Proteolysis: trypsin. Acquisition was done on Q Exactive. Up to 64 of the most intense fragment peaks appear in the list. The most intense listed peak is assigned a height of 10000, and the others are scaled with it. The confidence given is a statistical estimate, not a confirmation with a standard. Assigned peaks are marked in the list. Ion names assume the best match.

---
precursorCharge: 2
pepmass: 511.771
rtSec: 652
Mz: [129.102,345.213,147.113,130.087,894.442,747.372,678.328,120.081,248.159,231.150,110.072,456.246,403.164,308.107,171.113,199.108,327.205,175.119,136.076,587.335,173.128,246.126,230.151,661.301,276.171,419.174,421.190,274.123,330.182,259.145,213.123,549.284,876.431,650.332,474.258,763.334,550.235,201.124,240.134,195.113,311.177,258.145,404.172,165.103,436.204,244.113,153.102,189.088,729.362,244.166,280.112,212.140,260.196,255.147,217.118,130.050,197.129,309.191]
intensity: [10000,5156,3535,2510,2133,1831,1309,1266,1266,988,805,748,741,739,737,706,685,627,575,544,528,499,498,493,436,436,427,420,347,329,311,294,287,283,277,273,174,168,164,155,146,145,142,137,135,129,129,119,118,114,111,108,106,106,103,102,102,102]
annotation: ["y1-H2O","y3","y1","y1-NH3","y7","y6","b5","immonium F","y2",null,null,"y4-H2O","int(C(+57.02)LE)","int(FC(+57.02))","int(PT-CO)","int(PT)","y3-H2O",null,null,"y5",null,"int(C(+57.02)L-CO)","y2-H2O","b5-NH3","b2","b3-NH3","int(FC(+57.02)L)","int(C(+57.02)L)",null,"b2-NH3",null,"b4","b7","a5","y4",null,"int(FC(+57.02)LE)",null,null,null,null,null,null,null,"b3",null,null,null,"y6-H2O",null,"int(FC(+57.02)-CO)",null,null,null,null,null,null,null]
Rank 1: KFC(+57.02)LEPTK
Posterior probability: 99%
Lower-ranked matches: -
Modified residues: carbamidomethylation on C3
Elemental formula: C46H75N11O13S
Theoretical neutral mass: 1021.5267 Da
Share of listed intensity explained: 85%
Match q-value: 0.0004
Precursor neutral mass: 1021.527 Da
Stretches of unproven order: none